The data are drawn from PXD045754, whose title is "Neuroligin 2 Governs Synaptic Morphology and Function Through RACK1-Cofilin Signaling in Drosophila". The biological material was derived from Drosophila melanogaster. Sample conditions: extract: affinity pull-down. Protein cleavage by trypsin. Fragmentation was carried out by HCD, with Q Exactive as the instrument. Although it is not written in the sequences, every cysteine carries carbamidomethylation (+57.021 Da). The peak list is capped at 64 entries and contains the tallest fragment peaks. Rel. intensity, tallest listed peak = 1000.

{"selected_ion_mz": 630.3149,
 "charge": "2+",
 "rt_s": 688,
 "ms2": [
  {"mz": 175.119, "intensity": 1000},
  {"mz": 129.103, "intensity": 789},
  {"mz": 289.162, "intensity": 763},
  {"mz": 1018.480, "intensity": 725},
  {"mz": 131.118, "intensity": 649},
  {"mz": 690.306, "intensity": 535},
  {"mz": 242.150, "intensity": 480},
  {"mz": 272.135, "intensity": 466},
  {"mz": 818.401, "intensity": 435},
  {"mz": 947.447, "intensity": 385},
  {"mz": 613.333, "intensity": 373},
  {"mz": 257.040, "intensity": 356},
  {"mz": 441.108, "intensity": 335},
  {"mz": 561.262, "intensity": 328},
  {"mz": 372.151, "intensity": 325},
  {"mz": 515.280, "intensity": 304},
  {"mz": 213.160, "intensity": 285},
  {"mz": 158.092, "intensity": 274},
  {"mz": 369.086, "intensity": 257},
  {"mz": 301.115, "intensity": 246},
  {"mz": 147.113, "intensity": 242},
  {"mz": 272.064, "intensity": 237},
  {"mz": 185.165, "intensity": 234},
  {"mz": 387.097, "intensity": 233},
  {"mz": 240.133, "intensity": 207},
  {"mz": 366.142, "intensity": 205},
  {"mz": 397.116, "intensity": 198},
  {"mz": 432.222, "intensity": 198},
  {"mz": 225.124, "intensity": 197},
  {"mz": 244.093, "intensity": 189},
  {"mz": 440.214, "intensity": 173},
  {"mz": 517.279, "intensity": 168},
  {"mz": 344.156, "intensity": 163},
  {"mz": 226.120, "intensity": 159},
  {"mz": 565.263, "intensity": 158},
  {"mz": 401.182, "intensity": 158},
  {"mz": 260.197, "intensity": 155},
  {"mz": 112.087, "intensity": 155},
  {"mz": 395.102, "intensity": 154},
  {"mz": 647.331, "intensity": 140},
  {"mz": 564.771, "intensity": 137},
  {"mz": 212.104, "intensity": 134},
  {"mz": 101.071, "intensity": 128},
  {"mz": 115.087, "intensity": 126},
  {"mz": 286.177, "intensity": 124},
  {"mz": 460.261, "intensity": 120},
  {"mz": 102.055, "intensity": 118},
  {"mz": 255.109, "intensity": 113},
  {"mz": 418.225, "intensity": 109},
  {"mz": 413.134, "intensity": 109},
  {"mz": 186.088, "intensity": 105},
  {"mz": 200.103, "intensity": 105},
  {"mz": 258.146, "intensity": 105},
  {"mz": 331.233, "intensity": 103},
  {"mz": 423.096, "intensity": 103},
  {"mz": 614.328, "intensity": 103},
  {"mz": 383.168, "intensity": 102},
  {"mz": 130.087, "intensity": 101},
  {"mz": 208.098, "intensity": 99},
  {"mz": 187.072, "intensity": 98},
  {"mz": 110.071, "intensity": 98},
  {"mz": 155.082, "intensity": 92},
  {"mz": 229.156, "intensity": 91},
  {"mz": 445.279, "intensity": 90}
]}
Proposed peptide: LQAEKEEQER
ID confidence: very strong, 99%
Runners-up: none
Mods: none | Precursor error: -0.1 ppm | Backbone bonds with an ion: 7 of 9 | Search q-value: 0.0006 | Order not fixed by the main ion series: L1-Q2, Q8-E9
Ion assignments:
101.071 → immonium Q
102.055 → immonium E
112.087 → immonium R-NH3
158.092 → y1-NH3
175.119 → y1
225.124 → b2-NH3
242.150 → b2
432.222 → y3
561.262 → y4
564.771 → y9-H2O++
565.263 → y9-NH3++
690.306 → y5
818.401 → y6
947.447 → y7
1018.480 → y8